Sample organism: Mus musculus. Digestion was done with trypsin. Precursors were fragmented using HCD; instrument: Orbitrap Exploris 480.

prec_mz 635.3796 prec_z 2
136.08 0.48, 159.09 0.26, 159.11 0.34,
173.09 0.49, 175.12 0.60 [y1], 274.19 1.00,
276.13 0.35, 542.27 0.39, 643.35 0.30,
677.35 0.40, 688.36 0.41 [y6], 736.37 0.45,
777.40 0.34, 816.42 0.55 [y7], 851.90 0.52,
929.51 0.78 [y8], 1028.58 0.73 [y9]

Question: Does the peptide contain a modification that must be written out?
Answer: No, none.

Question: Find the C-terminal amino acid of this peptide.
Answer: Arginine, R.

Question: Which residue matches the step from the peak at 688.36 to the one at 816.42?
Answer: The spacing comes out at 128.06. That corresponds to glutamine (Q), residue mass 128.06.

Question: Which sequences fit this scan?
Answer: KLVLQGDEVLR
Certainty: 99%

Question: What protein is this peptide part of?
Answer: GEM-interacting protein (Gmip, Q6PGG2), residues 302 to 312.